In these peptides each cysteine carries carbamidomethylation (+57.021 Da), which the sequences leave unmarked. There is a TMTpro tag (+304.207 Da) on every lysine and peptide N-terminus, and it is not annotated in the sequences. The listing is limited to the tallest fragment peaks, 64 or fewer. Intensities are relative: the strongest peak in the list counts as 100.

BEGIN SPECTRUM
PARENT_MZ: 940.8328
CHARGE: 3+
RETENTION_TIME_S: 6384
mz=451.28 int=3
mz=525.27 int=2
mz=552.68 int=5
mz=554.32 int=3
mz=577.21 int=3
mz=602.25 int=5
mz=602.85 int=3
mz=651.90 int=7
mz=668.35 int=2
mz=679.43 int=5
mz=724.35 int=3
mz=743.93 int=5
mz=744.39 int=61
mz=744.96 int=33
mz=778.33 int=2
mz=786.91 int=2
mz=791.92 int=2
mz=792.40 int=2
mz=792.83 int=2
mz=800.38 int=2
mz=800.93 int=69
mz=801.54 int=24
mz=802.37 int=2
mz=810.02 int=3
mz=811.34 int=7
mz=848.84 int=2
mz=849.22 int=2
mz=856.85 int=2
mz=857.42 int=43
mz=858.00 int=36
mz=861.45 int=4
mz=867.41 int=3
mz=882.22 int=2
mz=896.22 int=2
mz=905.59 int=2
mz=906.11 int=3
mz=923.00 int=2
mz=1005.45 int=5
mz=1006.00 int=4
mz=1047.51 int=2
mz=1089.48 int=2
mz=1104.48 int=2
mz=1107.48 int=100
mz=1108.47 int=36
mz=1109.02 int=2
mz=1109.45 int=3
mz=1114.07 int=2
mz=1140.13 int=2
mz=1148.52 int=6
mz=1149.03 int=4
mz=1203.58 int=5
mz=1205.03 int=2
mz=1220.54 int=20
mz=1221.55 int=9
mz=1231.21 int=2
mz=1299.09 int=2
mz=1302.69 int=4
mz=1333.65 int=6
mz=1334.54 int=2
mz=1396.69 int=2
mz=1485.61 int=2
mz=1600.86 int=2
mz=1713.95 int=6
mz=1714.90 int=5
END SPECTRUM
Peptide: GSVLAEWGVVNALLPQASFDTDAR
Confidence: confident, 99%
Theoretical neutral mass: 2819.4778 Da; Error: -0.5 ppm; Bond coverage: 11 of 23; Protein match: Enoyl-CoA hydratase (KY5_4557c, A0A291QDP7); Location: 184-207; Species: Streptomyces formicae
Ions assigned:
577.21,y5
724.35,y6
811.34,y7
882.22,y8
1107.48,y10
554.32,y10^2
1220.54,y11
1333.65,y12
861.45,b6
1047.51,b7
1302.69,b10
744.39,b12^2
1600.86,b13
800.93,b13^2
1713.95,b14
857.42,b14^2
906.11,b15^2
1005.45,b17^2
1089.48,y10-H2O
1108.47,y10 isotope
1221.55,y11 isotope
1334.54,y12 isotope
1714.90,b14 isotope

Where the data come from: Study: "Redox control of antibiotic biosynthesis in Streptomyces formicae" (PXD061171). The sample is from Streptomyces formicae. Protease used: trypsin. Instrument and fragmentation method: Orbitrap Eclipse, CID. Low-resolution MS/MS; allow 0.5 m/z on fragment masses.